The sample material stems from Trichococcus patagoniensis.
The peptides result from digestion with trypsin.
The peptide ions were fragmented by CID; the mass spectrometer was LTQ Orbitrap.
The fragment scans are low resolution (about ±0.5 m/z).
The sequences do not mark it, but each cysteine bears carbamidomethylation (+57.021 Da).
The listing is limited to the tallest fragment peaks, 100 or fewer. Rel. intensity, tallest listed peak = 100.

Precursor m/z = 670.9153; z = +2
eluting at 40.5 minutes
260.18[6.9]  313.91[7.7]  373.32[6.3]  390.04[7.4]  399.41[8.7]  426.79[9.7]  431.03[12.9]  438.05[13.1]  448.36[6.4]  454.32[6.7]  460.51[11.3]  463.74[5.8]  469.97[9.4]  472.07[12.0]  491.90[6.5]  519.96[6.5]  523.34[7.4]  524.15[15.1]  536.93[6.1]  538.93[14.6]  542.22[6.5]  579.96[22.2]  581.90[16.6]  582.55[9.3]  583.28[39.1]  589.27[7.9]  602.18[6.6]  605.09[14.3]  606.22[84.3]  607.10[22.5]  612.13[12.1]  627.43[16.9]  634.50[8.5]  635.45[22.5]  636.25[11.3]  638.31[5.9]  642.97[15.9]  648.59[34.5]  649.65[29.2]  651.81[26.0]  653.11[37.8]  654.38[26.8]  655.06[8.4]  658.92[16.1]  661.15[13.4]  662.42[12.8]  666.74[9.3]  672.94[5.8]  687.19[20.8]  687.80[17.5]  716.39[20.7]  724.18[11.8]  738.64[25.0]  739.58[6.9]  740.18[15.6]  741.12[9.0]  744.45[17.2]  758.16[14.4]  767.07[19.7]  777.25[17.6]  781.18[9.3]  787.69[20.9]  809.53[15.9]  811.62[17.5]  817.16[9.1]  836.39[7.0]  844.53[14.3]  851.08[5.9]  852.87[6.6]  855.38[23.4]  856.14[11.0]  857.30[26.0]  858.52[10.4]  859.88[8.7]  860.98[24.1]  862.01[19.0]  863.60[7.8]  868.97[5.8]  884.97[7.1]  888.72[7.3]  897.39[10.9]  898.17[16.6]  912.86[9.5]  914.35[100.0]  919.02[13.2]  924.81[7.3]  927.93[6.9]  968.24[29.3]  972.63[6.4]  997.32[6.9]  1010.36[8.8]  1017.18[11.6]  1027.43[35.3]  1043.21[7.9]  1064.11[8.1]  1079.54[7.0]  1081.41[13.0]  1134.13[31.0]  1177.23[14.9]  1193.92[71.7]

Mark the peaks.
y2 260.18, y3 373.32, y6 687.19, y7 758.16, y8 857.30, y9 914.35, y10 1027.43, y12++ 635.45, b3 313.91, b6 583.28, b7 654.38, b9 855.38, b10 968.24, b11 1081.41, y9-NH3 897.39

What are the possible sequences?
1. AIELGVANSILIK (99%)

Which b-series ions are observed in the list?
b3, b6, b7, b9, b10 and b11.

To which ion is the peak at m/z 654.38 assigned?
At m/z 654.38: b7, corresponding to the first 7 residues (AIELGVA), charge 1+.

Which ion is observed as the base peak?
What appears at m/z 914.35 is y9, namely the last 9 residues (GVANSILIK), charge 1+.

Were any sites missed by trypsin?
Zero.